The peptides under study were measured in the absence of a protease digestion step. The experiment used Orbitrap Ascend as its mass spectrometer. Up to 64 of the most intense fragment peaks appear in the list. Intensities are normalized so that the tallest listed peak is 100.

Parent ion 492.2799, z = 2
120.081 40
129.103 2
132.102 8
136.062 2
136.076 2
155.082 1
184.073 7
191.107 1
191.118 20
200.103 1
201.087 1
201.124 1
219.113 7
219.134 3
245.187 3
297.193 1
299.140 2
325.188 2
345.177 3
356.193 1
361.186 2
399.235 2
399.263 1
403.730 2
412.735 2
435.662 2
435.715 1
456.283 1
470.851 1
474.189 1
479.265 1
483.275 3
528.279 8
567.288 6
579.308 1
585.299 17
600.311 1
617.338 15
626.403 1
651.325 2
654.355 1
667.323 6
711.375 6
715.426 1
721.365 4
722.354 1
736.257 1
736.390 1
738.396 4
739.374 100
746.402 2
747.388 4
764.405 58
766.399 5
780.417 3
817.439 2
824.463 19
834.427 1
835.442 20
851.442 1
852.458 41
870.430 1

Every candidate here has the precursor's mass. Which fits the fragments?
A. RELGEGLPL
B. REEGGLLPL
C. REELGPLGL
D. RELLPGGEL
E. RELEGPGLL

Final answer: E, RELEGPGLL. b and y ions that find a matching peak: 5 for A, 2 for B, 6 for C, 3 for D and 9 for E.

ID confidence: high
Fragment matches: y1 = 132.102, int GP = 155.082, y2 = 245.187, int GPGL = 325.188, b7-H2O++ = 361.186, b3 = 399.235, y4 = 399.263, y5 = 456.283, prec-H2O++ = 483.275, b4 = 528.279, b5-H2O = 567.288, b5 = 585.299, a7 = 711.375, b7-H2O = 721.365, b7-NH3 = 722.354, b7 = 739.374, a8 = 824.463, b8 = 852.458